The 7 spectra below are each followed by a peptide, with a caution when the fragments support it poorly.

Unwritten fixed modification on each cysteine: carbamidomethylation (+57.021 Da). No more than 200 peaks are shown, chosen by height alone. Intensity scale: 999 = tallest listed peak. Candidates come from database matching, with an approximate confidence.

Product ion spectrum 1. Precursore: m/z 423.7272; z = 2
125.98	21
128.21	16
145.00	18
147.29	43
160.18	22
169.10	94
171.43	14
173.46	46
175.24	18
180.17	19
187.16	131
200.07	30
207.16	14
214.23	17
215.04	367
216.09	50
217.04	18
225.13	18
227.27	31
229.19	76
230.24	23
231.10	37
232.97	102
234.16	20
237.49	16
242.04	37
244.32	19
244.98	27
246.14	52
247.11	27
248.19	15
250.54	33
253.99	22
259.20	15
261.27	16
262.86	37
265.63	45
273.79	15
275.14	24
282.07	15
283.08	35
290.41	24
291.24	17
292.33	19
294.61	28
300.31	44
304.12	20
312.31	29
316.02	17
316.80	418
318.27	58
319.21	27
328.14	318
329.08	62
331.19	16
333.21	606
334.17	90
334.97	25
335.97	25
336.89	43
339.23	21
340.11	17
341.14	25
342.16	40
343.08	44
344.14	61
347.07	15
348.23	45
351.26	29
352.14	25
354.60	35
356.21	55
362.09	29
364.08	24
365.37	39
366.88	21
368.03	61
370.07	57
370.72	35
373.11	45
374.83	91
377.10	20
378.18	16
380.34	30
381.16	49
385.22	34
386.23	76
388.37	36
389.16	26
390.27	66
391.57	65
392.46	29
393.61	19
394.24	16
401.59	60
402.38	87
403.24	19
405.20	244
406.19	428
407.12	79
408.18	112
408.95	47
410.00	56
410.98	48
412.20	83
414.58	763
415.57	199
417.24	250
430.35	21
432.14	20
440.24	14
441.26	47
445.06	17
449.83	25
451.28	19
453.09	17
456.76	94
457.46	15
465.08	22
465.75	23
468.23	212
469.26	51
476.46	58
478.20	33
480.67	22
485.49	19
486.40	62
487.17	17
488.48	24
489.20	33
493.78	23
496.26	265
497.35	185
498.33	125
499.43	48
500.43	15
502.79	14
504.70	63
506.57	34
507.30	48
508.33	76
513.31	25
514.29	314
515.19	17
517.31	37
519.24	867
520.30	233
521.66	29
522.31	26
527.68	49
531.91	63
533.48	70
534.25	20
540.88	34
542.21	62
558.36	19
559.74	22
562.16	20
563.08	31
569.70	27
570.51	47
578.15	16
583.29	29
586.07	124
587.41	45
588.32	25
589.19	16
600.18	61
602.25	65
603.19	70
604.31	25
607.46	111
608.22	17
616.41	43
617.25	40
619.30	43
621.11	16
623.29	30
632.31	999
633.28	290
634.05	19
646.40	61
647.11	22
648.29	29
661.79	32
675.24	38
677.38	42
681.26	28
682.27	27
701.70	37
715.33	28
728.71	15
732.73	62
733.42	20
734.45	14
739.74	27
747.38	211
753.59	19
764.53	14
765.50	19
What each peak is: y2 = 246.14; y3 = 333.21; y4 = 519.24; y5 = 632.31; y5^2 = 316.80; y6 = 747.38; b2 = 215.04; b3 = 328.14; b4 = 514.29; b4-H2O = 496.26; b5-H2O = 583.29; a2 = 187.16; precursor-H2O^2 = 414.58; b4 isotope = 515.19; y4 isotope = 520.30; y5 isotope = 633.28
Match: VDLWSAR [favoured]
Neutral mass: 845.440 Da

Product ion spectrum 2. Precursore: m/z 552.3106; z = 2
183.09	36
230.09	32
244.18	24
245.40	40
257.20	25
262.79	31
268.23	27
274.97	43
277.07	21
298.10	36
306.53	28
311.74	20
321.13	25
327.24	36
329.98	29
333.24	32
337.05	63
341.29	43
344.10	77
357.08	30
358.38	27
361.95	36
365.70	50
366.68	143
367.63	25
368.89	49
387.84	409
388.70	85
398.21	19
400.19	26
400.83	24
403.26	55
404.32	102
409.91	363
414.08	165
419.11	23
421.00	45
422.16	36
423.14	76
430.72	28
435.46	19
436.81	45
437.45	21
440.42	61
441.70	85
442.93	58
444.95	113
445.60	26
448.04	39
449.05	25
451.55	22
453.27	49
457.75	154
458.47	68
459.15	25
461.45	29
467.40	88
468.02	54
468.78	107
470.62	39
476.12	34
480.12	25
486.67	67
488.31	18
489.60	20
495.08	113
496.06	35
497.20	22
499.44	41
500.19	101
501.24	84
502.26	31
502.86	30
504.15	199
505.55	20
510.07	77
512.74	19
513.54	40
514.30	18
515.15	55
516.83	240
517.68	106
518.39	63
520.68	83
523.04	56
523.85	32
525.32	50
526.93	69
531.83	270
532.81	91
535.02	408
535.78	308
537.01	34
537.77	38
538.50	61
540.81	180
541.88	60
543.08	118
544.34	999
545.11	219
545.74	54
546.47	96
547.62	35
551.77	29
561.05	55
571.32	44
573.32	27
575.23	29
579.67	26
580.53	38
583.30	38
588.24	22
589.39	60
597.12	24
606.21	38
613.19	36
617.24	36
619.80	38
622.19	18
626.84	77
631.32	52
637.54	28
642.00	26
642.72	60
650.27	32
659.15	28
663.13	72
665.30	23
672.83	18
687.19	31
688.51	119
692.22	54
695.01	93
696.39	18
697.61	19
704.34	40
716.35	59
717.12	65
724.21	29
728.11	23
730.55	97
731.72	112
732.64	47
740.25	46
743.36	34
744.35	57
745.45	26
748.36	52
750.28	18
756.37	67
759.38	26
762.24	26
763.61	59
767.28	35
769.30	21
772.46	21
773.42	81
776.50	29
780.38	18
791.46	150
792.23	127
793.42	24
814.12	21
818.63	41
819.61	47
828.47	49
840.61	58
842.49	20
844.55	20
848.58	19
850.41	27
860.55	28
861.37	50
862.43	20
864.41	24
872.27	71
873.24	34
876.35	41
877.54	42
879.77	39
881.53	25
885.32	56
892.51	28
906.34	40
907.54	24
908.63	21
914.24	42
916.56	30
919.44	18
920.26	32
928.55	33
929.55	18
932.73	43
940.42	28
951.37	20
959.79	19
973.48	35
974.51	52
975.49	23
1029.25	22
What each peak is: none
Match: unknown
Neutral mass: 1102.607 Da

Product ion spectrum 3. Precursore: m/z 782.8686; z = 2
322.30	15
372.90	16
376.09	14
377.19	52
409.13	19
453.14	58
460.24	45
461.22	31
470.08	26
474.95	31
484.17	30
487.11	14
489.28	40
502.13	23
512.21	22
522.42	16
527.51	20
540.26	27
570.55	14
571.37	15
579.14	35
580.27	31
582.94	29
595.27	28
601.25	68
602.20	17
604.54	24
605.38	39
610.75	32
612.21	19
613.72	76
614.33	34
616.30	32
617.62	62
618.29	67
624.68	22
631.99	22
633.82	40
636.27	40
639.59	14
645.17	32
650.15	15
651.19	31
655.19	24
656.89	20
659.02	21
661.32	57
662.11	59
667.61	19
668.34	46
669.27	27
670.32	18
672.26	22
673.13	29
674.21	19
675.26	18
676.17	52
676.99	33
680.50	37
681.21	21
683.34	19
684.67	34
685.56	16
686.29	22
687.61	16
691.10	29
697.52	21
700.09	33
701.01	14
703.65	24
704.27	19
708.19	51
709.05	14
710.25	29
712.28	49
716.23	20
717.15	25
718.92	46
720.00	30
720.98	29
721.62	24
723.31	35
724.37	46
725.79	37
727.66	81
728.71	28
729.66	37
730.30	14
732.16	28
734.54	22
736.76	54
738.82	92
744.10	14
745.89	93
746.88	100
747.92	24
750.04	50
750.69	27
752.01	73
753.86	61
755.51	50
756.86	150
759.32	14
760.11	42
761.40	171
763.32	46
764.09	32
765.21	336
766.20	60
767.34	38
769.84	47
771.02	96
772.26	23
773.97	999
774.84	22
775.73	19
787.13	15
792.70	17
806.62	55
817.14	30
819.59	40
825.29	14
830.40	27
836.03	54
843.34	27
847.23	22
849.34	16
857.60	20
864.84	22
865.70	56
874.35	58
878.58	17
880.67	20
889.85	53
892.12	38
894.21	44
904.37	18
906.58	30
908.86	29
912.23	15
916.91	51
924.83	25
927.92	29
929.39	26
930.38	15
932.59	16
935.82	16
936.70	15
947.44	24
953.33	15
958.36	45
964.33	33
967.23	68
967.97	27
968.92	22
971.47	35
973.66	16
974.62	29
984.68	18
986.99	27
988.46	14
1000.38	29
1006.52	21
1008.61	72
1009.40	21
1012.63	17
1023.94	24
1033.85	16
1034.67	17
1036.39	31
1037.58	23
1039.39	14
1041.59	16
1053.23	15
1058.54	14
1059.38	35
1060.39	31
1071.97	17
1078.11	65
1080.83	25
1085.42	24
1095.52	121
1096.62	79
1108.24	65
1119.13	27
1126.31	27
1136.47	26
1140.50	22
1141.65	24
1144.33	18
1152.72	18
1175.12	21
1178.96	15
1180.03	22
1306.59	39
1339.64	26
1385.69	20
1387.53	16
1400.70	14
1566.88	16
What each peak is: y4 = 489.28; y5 = 636.27; y6 = 765.21; y9 = 1095.52; y11 = 1339.64; b8 = 929.39; b4-NH3 = 453.14; b5-NH3 = 540.26; precursor-H2O^2 = 773.97; y6 isotope = 766.20; b8 isotope = 930.38; y9 isotope = 1096.62
Match: QPIMSNEEFDNLK [probable]
Precursor error: -0.8 ppm; Bonds covered: 5 of 12; Protein match: PGR5-like protein 1A, chloroplastic (KP509_16G020700, A0A8T2SX65); Neutral mass: 1563.723 Da

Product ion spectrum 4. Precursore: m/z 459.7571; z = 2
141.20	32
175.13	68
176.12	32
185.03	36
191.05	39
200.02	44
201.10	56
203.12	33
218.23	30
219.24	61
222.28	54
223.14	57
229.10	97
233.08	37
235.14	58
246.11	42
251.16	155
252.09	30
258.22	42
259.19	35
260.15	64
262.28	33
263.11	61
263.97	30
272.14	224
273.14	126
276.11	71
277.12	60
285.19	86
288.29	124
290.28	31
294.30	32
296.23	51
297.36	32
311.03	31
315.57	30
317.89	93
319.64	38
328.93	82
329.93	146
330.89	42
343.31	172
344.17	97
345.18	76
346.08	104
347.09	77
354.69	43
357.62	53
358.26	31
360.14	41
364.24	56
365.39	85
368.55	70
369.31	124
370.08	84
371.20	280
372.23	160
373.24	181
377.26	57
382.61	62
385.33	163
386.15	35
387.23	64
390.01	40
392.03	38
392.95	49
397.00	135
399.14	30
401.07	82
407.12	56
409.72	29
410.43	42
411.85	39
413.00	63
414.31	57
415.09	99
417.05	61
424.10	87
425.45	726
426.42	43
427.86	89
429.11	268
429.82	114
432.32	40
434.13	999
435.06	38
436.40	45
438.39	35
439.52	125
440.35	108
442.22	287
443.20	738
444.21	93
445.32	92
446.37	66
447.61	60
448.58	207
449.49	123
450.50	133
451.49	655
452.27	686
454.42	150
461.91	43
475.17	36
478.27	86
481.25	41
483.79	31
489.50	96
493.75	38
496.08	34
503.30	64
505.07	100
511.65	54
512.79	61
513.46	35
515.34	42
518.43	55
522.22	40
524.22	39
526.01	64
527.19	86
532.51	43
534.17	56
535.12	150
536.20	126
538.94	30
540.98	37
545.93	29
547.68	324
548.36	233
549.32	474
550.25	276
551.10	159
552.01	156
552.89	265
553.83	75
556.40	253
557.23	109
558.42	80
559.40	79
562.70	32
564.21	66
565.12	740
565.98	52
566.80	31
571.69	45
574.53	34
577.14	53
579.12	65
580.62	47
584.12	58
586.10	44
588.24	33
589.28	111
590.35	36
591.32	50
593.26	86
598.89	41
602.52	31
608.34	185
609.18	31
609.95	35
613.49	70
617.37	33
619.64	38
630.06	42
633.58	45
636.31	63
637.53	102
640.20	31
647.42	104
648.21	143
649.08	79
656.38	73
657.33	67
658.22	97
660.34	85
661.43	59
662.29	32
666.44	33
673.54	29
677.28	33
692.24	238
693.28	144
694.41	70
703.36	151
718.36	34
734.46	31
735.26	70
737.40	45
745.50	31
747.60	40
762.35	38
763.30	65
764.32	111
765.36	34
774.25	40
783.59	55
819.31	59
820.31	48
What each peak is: none
Match: no reliable match
Neutral mass: 917.500 Da

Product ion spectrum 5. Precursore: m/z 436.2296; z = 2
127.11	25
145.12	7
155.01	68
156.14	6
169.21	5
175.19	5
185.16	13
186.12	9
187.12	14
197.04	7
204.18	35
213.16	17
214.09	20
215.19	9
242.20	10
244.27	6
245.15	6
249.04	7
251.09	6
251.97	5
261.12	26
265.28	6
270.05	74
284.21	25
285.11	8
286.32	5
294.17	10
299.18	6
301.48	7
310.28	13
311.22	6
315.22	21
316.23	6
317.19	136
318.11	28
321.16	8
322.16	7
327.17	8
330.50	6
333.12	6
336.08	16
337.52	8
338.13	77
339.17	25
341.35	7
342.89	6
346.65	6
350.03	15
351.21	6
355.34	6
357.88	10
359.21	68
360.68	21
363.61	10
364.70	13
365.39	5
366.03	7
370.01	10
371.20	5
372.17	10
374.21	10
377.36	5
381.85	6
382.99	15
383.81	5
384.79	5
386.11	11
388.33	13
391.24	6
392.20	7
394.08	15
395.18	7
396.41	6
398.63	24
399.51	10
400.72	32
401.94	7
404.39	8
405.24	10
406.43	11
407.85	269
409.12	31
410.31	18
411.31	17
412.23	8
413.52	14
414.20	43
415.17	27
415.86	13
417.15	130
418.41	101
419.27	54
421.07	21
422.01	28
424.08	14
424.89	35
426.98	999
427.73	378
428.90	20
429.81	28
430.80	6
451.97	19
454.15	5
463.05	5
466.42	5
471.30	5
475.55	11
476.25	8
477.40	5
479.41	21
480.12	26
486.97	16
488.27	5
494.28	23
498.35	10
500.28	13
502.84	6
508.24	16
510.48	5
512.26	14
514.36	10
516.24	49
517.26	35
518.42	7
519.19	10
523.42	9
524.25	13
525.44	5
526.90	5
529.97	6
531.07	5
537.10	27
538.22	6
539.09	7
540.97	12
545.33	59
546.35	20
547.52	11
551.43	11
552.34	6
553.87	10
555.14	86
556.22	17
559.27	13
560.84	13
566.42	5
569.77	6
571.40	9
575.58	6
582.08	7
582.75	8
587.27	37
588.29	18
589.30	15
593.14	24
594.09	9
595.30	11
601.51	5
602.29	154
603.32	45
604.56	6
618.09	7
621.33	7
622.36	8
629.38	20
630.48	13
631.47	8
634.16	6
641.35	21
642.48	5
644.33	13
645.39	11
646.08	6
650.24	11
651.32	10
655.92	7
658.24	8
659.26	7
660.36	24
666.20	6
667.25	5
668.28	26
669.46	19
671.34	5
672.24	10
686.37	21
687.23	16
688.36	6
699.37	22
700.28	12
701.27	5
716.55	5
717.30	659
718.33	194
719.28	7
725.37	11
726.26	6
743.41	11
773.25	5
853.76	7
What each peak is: none
Match: none found
Neutral mass: 870.445 Da

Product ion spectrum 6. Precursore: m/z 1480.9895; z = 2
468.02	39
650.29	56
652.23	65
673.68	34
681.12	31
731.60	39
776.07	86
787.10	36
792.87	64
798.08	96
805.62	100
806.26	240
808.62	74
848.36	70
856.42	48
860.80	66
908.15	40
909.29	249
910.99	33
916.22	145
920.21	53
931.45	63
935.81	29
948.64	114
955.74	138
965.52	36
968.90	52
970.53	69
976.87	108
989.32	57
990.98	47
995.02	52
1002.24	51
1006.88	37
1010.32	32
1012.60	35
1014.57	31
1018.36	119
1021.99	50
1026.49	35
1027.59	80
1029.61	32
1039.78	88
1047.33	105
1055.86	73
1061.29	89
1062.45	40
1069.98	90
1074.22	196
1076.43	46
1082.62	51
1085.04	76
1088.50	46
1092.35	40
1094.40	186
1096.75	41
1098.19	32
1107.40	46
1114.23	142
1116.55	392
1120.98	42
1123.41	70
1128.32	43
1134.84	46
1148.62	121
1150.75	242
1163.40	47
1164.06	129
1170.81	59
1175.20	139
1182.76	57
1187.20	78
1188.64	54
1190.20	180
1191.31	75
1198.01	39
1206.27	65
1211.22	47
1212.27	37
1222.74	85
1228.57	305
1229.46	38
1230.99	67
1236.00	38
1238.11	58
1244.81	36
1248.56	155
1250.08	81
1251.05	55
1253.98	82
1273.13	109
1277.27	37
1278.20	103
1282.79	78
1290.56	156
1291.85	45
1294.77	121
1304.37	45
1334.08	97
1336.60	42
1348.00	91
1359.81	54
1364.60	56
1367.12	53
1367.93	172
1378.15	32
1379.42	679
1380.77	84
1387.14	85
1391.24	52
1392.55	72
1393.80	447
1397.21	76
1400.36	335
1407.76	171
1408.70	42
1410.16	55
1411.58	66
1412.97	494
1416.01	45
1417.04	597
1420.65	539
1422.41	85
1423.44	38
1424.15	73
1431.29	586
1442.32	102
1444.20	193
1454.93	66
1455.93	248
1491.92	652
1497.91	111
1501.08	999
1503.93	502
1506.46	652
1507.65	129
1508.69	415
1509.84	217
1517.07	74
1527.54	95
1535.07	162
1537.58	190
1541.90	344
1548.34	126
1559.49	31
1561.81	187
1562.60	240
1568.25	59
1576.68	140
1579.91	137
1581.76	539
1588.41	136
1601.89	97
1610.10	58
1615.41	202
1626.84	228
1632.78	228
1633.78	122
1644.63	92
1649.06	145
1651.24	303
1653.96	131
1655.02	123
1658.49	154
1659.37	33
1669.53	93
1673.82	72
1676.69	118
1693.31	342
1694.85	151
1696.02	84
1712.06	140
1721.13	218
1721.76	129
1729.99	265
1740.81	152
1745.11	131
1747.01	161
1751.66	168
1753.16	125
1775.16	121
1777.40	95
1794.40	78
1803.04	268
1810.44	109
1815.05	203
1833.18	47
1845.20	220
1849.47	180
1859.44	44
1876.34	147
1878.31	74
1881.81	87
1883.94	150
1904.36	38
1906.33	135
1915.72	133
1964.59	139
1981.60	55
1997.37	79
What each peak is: none
Match: no peptide assigned
Neutral mass: 2959.964 Da

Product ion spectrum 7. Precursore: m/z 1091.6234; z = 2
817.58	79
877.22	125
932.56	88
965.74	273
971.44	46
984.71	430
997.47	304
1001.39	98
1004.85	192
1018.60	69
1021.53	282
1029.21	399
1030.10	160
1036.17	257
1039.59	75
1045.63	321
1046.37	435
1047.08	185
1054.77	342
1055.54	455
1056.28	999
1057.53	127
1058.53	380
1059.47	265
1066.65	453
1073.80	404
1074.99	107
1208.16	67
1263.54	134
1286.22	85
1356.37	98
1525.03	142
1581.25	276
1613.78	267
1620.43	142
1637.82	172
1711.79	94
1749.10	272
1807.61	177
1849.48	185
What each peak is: none
Match: no confident match
Neutral mass: 2181.232 Da

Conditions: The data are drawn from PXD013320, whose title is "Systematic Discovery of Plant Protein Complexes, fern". The biological material was derived from Ceratopteris richardii. Native protein complexes of fern (Ceratopteris richardii) frond extract were separated by size exclusion chromatography to profile co-fractionating proteins. Runs are consecutive fractions of a single separation, with no treatment comparison. Enzymatic digestion was performed using trypsin. Acquisition was done on Orbitrap Fusion. Expect fragment mass errors of up to 0.5 m/z.